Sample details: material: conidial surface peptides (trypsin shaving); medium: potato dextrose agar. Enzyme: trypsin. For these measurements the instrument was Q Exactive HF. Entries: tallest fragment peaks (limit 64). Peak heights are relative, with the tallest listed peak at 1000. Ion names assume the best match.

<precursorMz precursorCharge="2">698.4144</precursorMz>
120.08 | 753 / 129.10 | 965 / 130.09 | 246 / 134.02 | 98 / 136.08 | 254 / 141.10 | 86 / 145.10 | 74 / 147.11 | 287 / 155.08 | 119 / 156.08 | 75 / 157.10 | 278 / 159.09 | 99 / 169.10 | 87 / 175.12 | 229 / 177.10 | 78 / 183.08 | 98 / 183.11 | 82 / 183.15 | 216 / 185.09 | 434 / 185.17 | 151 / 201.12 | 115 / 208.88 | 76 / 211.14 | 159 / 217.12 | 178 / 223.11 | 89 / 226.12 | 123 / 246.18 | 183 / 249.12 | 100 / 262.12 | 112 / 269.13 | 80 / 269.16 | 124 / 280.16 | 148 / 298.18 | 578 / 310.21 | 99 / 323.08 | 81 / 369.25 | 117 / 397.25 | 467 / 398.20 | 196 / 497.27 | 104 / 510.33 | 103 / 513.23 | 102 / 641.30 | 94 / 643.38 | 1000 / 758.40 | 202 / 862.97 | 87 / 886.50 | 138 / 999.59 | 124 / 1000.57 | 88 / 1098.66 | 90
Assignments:
147.11 y1
246.18 y2
643.38 y7
758.40 y8
886.50 y9
999.59 y10
1098.66 y11
185.09 b2
298.18 b3
397.25 b4
510.33 b5
129.10 y1-H2O
130.09 y1-NH3
280.16 b3-H2O
157.10 a2
369.25 a4
155.08 internal-PG
183.15 internal-PI-CO
211.14 internal-PI
310.21 internal-PIV
398.20 internal-KDPG
497.27 internal-PGSGVV
Proposed sequence: SPIVIKDPGSGVVK (very high)
Modifications: none
Calculated mass: 1394.8133 Da
Share of listed intensity explained: 63%
Bonds covered: 8 of 13
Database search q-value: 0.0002
Order not shown by the fragments: S1-P2, P8-V12